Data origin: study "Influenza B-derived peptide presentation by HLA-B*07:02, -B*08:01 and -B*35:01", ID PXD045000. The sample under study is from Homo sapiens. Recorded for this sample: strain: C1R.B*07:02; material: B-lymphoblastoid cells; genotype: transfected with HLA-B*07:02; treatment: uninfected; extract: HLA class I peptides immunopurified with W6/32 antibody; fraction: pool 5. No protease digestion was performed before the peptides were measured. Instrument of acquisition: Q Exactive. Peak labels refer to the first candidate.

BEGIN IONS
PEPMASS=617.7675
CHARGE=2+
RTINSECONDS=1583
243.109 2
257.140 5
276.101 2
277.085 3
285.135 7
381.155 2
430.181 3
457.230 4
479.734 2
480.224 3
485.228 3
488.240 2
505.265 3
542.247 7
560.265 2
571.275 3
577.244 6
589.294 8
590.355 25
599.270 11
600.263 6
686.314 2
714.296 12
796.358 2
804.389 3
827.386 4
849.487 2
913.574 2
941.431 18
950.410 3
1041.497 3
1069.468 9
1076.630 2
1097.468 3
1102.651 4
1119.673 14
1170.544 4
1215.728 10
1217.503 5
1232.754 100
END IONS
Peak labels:
- y7, 950.410
- y8 +F, 1097.468
- b2 +HF, 285.135
- b4 +YE, 577.244
- b5 +H, 714.296
- b6 +L, 827.386
- b7 +N, 941.431
- b8 +Q, 1069.468
- y2-H2O, 276.101
- y2-NH3, 277.085
- b3-H2O, 430.181
- a2, 257.140
- a8, 1041.497
Sequence: HFYEHLNQM[Oxidation]
Assignment confidence: very high
PTMs: oxidation on M9 | Monoisotopic mass: 1233.5237 Da | Mass error: -2.6 ppm | Bond coverage: 7 of 8 | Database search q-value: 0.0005 | Protein: Rotatin (RTTN, Q86VV8) | Residues: 1485-1493 | Protein's organism: Homo sapiens | Neutral mass: 1233.520 Da | Order not shown by the fragments: Y3-E4